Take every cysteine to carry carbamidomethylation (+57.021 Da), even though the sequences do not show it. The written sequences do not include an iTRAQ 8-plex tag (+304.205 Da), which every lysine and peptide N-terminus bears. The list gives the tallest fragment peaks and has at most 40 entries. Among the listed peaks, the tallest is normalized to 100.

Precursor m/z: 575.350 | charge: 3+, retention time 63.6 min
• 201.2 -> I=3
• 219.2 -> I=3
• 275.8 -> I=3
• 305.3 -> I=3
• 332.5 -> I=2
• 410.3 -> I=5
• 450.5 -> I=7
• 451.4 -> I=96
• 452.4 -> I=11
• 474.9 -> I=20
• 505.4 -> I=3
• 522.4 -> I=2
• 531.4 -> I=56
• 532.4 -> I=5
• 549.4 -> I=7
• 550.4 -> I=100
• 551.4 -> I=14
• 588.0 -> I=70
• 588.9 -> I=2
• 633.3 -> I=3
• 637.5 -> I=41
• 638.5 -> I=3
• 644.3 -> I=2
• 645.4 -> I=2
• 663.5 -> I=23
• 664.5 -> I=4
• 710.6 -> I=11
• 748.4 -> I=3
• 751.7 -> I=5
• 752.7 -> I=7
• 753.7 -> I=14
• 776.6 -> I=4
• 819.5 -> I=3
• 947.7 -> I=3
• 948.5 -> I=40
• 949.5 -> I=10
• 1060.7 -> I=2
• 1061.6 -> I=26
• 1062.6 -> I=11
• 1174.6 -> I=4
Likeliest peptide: SIQDAELLVK (0.99)
Elemental formula: C63[13C]14H134N18[15N]2O23
Monoisotopic mass: 1723.0341 Da
Bond coverage: 8 of 9
From protein: Microtubule-actin cross-linking factor 1 (Macf1, D3ZHV2)
Observed mass: 1723.028 Da
Order not shown by the fragments: S1-I2
Peak annotations: 275.8 (y2²⁺); 332.5 (y3²⁺); 410.3 (b5²⁺); 451.4 (y1); 452.4 (y1+i); 474.9 (b6²⁺); 505.4 (b2); 531.4 (b7²⁺); 550.4 (y2); 551.4 (y2+i); 588.0 (b8²⁺); 633.3 (b3); 637.5 (b9²⁺); 663.5 (y3); 664.5 (y3+i); 748.4 (b4); 776.6 (y4); 819.5 (b5); 948.5 (b6); 949.5 (b6+i); 1061.6 (b7); 1062.6 (b7+i); 1174.6 (b8)

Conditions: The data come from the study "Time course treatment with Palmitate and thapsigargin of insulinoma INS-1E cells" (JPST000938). Sample origin: Rattus rattus. Sample details: material: INS-1E insulinoma cells; strain: INS-1E. Digestion of the proteins employed trypsin. Instrument and fragmentation method: LTQ Orbitrap Velos, CID. Fragment masses are of low resolution, good to about 0.5 m/z.